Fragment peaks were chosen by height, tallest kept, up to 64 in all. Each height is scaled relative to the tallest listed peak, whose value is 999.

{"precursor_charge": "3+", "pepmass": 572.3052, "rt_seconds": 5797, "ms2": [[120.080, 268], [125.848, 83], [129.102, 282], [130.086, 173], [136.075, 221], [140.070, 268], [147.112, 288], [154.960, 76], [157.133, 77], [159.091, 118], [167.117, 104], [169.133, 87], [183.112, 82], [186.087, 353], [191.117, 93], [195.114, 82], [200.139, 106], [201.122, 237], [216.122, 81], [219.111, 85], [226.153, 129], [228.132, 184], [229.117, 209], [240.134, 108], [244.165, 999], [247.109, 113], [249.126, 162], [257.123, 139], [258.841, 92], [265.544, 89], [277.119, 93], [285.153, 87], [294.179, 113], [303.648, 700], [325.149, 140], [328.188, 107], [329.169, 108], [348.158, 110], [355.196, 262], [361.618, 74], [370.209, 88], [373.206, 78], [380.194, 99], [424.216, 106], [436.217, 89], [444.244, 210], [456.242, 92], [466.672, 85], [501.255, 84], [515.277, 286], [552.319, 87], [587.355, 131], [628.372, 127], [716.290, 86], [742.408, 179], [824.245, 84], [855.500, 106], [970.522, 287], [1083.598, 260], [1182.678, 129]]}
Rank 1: M[+15.9949]IASQVVDINLAAEPK
Confidence in the match: very high
Calculated mass: 1713.8971 Da | Error: -2.0 ppm | Share of listed intensity explained: 37% | Precursor neutral mass: 1713.894 Da
Peak identities:
- 147.112: y1
- 244.165: y2
- 373.206: y3
- 444.244: y4
- 515.277: y5
- 628.372: y6
- 742.408: y7
- 855.500: y8
- 970.522: y9
- 129.102: y1-H2O
- 130.086: y1-NH3
- 226.153: y2-H2O
- 355.196: y3-H2O
- 328.188: internal VDI
- 370.209: internal NLAA
- 456.242: internal DINL

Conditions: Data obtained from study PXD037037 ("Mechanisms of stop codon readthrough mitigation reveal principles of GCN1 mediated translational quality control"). Organisms in this study: Caenorhabditis elegans and Homo sapiens. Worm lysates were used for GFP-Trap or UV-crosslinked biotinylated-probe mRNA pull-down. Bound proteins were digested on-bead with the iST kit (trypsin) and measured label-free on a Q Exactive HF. Protease: trypsin. Instrument and fragmentation method: Q Exactive HF, HCD.